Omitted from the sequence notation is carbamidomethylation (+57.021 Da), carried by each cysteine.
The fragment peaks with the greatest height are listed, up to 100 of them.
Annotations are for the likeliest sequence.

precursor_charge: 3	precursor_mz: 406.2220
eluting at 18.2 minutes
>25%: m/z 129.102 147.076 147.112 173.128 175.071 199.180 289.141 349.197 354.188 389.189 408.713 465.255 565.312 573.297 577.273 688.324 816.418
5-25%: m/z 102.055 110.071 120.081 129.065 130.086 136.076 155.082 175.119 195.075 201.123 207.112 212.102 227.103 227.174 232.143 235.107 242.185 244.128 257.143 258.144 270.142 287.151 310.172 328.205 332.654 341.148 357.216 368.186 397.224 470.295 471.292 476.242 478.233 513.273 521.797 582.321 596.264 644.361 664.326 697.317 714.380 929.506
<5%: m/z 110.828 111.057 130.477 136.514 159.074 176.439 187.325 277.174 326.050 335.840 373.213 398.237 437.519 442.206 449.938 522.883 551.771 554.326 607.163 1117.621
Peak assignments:
147.112 → y1
476.242 → y4
573.297 → y5
287.151 → y5++
688.324 → y6
816.418 → y7
408.713 → y7++
929.506 → y8
465.255 → y8++
521.797 → y9++
565.312 → y10++
175.071 → b2
644.361 → b6
129.102 → y1-H2O
130.086 → y1-NH3
258.144 → y2-NH3
270.142 → b3-H2O
147.076 → a2
470.295 → IIKD internal
Candidate: SSIIKDPSNQK
Certainty: 99%
Other contenders: nothing close
Elemental formula: C51H89N15O19
Calculated monoisotopic mass: 1215.6459 Da
Protein match: Inactive phospholipase C-like protein 1 (PLCL1, Q15111)
Residues: 76-86
Neutral mass: 1215.644 Da
Stretches of unproven order: S8-Q10

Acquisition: Source organism: Homo sapiens. Cleavage enzyme: trypsin. The technique used to fragment the peptides was HCD.